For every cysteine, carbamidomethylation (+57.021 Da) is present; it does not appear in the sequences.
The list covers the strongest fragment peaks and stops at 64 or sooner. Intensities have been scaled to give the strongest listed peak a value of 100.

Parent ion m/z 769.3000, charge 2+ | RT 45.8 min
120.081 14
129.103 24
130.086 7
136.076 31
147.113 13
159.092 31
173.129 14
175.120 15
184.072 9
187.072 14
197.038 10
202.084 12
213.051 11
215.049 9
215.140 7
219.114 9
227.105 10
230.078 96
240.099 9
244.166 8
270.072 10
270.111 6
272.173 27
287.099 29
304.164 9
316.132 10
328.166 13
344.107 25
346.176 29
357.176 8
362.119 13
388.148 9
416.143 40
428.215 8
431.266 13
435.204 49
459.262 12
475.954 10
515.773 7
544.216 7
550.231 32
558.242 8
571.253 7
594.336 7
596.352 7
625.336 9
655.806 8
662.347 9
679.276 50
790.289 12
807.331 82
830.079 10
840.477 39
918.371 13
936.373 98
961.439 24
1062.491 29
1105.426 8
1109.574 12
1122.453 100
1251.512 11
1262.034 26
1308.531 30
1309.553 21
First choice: NDGEWEQEDMER
Confidence in the match: 99%
Calculated monoisotopic mass: 1536.5787 Da
Precursor error: +4.4 ppm
Share of listed intensity explained: 57%
Bonds covered: 10 of 11
Order not fixed by the main ion series: N1-D2
Peak identities:
175.120  y1 +R
304.164  y2 +E
435.204  y3 +M
550.231  y4 +D
679.276  y5 +E
807.331  y6 +Q
936.373  y7 +E
1122.453  y8 +W
1251.512  y9 +E
1308.531  y10 +G
230.078  b2 +ND
287.099  b3 +G
416.143  b4 +E
918.371  y7-H2O
1105.426  y8-NH3
213.051  b2-NH3
270.072  b3-NH3
202.084  a2
388.148  a4
187.072  int(GE)
316.132  int(EW)
159.092  immonium W

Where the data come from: In terms of species, the sample is from Homo sapiens. Fragmentation was carried out by HCD.